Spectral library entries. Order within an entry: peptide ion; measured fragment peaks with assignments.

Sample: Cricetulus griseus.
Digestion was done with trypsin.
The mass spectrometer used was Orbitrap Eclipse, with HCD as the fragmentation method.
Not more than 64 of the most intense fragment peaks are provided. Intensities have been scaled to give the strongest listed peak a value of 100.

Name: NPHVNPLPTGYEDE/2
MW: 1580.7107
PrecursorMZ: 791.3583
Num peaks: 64
175.119 9
186.123 6
187.107 28
193.097 14 int. GY-CO
199.108 6 int. PT
209.140 7 int. HV-CO
217.081 8
221.091 14 int. GY
227.066 11
237.134 21 int. HV
238.119 9 int. PTG-H2O
245.076 15 y2-H2O
256.129 9 int. PTG
263.087 40 y2
293.112 7 int. YE
331.153 14 b3-H2O
333.167 10
349.164 8 b3
350.134 6 int. GYE
351.177 21 int. HVN
356.109 8
374.120 10 y3-H2O
391.197 17
392.131 9 y3
419.191 10 int. PTGY
448.229 24 b4
462.270 10
465.162 7 int. GYED
505.262 11 b10-H2O++
533.320 10
545.246 7 b5-NH3
548.234 28 int. PTGYE
561.313 44
562.268 33 b5
612.217 7 y5
658.363 8 int. PHVNPL
659.330 7 b6
663.260 39 int. PTGYED
681.845 7
709.382 7
713.260 7 y6
744.416 16 a7
755.385 18 b7-NH3
756.042 6
756.380 14
772.409 95 b7
778.338 10
784.747 6
810.313 100 y7
891.425 8
952.502 9 b9-H2O
970.515 10 b9
979.492 9
992.482 25
1020.461 9 y9
1027.528 31 b10
1108.540 7
1121.509 25
1133.556 12
1162.592 6 a11
1190.597 23 b11
1234.583 22
1319.625 13 b12
1320.646 8
Reliability: 99%

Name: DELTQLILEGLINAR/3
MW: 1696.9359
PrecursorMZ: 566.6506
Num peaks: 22
181.061 12
199.179 12
217.081 32 a2
230.113 15 int. TQ
245.076 34 b2
343.204 17
358.159 17 b3
360.197 21 y3
441.197 17 b4-H2O
473.282 47 y4
545.699 12
563.979 12
586.360 14 y5
587.271 18 b5
643.386 100 y6
644.398 15
682.354 14
700.350 31 b6
772.432 85 y7
885.509 52 y8
917.481 18
1548.554 13
Reliability: 99%

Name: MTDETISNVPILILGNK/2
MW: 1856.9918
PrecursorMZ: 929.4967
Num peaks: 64
175.117 6
185.163 18
210.024 9
213.085 8
274.116 18
284.122 10
318.176 10 y3
346.123 9
360.154 17
403.194 12
431.190 17
431.256 12 y4
459.218 15
477.165 7 b4
502.268 24
530.260 39
540.171 6
544.336 8 y5
560.195 8 b5-H2O
572.214 11
574.230 8
578.202 7 b5
589.323 12
606.290 9
643.258 9
649.331 9
651.348 9
657.430 6 y6
659.298 7
673.280 7 b6-H2O
677.332 23
678.320 9
761.358 12
769.351 7
772.417 10
792.361 8
802.427 13
812.394 10
819.865 7
840.386 8
867.564 34 y8
870.403 6
889.420 9
897.734 6
897.946 100
898.431 87
913.422 6
920.940 21
921.418 18
966.621 8 y9
993.467 8
1040.430 6
1043.596 8
1080.667 6 y10
1085.510 8
1167.710 33 y11
1172.636 6
1265.597 7
1280.776 13 y12
1287.630 8
1301.684 6
1359.600 7
1381.832 7 y13
1430.723 7
Reliability: 99%